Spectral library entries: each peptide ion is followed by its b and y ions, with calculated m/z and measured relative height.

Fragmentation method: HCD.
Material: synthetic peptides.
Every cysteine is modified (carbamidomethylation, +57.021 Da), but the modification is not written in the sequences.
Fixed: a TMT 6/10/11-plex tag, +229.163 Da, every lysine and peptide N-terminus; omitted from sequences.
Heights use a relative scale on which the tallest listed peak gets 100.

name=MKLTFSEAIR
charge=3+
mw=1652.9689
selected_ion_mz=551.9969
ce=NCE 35
| m/e | Int. | Annotation |
| ---: | ---: | ---: |
| 936.515 | 6 | y8 |
| 823.431 | 13 | y7 |
| 740.436 | 25 | b9^2 |
| 722.383 | 15 | y6 |
| 683.894 | 83 | b8^2 |
| 648.375 | 100 | b7^2 |
| 647.390 | 19 | y9^2 |
| 583.854 | 22 | b6^2 |
| 575.315 | 12 | y5 |
| 540.338 | 23 | b5^2 |
| 488.283 | 3 | y4 |
| 466.804 | 24 | b4^2 |
| 416.280 | 16 | b3^2 |
| 361.211 | 9 | b1 |
| 359.738 | 17 | b2^2 |
| 359.240 | 30 | y3 |
| 288.203 | 2 | y2 |
| 175.119 | 69 | y1 |
END

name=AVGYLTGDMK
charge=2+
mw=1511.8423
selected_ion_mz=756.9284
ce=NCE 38
| m/e | Int. | Annotation |
| ---: | ---: | ---: |
| 1212.650 | 10 | y9 |
| 1137.581 | 3 | b9 |
| 1113.581 | 19 | y8 |
| 1056.560 | 6 | y7 |
| 1006.541 | 29 | b8 |
| 893.496 | 15 | y6 |
| 891.514 | 3 | b7 |
| 834.492 | 9 | b6 |
| 780.412 | 26 | y5 |
| 733.445 | 22 | b5 |
| 679.365 | 23 | y4 |
| 622.343 | 8 | y3 |
| 620.361 | 44 | b4 |
| 507.316 | 99 | y2 |
| 457.297 | 39 | b3 |
| 400.276 | 53 | b2 |
| 376.276 | 35 | y1 |
| 301.207 | 100 | b1 |
END

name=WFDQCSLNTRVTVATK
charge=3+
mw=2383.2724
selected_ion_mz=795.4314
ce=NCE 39
| m/e | Int. | Annotation |
| ---: | ---: | ---: |
| 1280.593 | 5 | b8 |
| 1166.550 | 6 | b7 |
| 1053.466 | 13 | b6 |
| 1005.009 | 3 | b15^2 |
| 985.022 | 23 | y15^2 |
| 966.434 | 10 | b5 |
| 954.485 | 4 | b14^2 |
| 911.488 | 12 | y14^2 |
| 869.433 | 4 | b12^2 |
| 853.975 | 67 | y13^2 |
| 847.545 | 22 | y6 |
| 806.403 | 20 | b4 |
| 789.945 | 9 | y12^2 |
| 769.375 | 13 | b10^2 |
| 748.477 | 36 | y5 |
| 709.930 | 8 | y11^2 |
| 678.345 | 100 | b3 |
| 666.414 | 4 | y10^2 |
| 647.429 | 23 | y4 |
| 609.872 | 6 | y9^2 |
| 563.318 | 27 | b2 |
| 552.851 | 8 | y8^2 |
| 548.361 | 66 | y3 |
| 502.327 | 5 | y7^2 |
| 477.323 | 40 | y2 |
| 416.250 | 67 | b1 |
| 376.276 | 52 | y1 |
END

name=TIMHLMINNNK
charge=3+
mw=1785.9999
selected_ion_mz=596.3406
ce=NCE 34
| m/e | Int. | Annotation |
| ---: | ---: | ---: |
| 1075.613 | 1 | y7 |
| 962.529 | 7 | y6 |
| 956.526 | 2 | b6 |
| 831.489 | 14 | y5 |
| 825.485 | 4 | b5 |
| 718.405 | 31 | y4 |
| 712.401 | 23 | b4 |
| 649.352 | 1 | b9^2 |
| 604.362 | 16 | y3 |
| 592.330 | 4 | b8^2 |
| 575.342 | 43 | b3 |
| 535.309 | 3 | b7^2 |
| 490.319 | 13 | y2 |
| 478.767 | 20 | b6^2 |
| 444.302 | 8 | b2 |
| 413.246 | 69 | b5^2 |
| 376.276 | 12 | y1 |
| 359.706 | 1 | y4^2 |
| 356.704 | 100 | b4^2 |
| 331.218 | 2 | b1 |
END

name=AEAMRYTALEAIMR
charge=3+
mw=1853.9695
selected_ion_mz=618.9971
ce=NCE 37
| m/e | Int. | Annotation |
| ---: | ---: | ---: |
| 1067.555 | 1 | y9 |
| 904.492 | 1 | y8 |
| 840.936 | 1 | b13^2 |
| 803.444 | 2 | y7 |
| 775.416 | 2 | b12^2 |
| 732.407 | 2 | y6 |
| 718.874 | 5 | b11^2 |
| 713.371 | 1 | y12^2 |
| 683.355 | 6 | b10^2 |
| 632.328 | 1 | b4 |
| 619.323 | 100 | y5 |
| 562.292 | 1 | b8^2 |
| 501.287 | 3 | b3 |
| 490.281 | 3 | y4 |
| 430.250 | 1 | b2 |
| 394.718 | 2 | b5^2 |
| 175.119 | 9 | y1 |
END

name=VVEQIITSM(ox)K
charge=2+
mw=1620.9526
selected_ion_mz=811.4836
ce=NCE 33
| m/e | Int. | Annotation |
| ---: | ---: | ---: |
| 1293.729 | 15 | y9 |
| 1194.660 | 12 | y8 |
| 1099.656 | 6 | b8 |
| 1065.618 | 9 | y7 |
| 1012.624 | 18 | b7 |
| 937.559 | 9 | y6 |
| 911.576 | 41 | b6 |
| 824.475 | 26 | y5 |
| 798.492 | 71 | b5 |
| 711.391 | 29 | y4 |
| 685.408 | 65 | b4 |
| 610.343 | 15 | y3 |
| 557.350 | 53 | b3 |
| 523.311 | 9 | y2 |
| 428.307 | 62 | b2 |
| 376.276 | 29 | y1 |
| 329.239 | 100 | b1 |
END

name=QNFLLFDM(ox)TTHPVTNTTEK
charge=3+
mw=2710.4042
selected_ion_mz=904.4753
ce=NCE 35
| m/e | Int. | Annotation |
| ---: | ---: | ---: |
| 1356.732 | 8 | y10 |
| 1355.687 | 6 | b9 |
| 1255.684 | 6 | y9 |
| 1254.639 | 6 | b8 |
| 1118.625 | 100 | y8 |
| 1107.604 | 49 | b7 |
| 1021.573 | 19 | y7 |
| 992.577 | 25 | b6 |
| 922.504 | 40 | y6 |
| 845.508 | 68 | b5 |
| 821.457 | 19 | y5 |
| 732.424 | 66 | b4 |
| 707.414 | 17 | y4 |
| 628.346 | 6 | y9^2 |
| 619.340 | 43 | b3 |
| 606.366 | 23 | y3 |
| 559.816 | 11 | y8^2 |
| 505.318 | 15 | y2 |
| 472.272 | 17 | b2 |
| 376.276 | 49 | y1 |
| 358.229 | 15 | b1 |
| 120.081 | 15 | imm(F) |
END

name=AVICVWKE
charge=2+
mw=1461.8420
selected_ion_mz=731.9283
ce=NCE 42
| m/e | Int. | Annotation |
| ---: | ---: | ---: |
| 1162.649 | 3 | y7 |
| 1063.581 | 7 | y6 |
| 958.538 | 4 | b6 |
| 950.497 | 10 | y5 |
| 790.466 | 10 | y4 |
| 772.459 | 20 | b5 |
| 691.398 | 26 | y3 |
| 673.390 | 54 | b4 |
| 513.360 | 39 | b3 |
| 505.318 | 33 | y2 |
| 400.276 | 85 | b2 |
| 301.207 | 100 | b1 |
END

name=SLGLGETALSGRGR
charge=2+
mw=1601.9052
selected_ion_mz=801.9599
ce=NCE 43
| m/e | Int. | Annotation |
| ---: | ---: | ---: |
| 1173.633 | 4 | y12 |
| 1071.625 | 6 | b9 |
| 958.541 | 20 | b8 |
| 887.504 | 20 | b7 |
| 786.456 | 23 | b6 |
| 716.416 | 4 | y7 |
| 714.904 | 5 | b13^2 |
| 686.393 | 7 | b12^2 |
| 657.413 | 21 | b5 |
| 600.392 | 26 | b4 |
| 532.295 | 6 | y5 |
| 487.308 | 50 | b3 |
| 445.263 | 7 | y4 |
| 430.286 | 34 | b2 |
| 388.242 | 5 | y3 |
| 317.202 | 100 | b1 |
| 232.140 | 18 | y2 |
| 175.119 | 42 | y1 |
END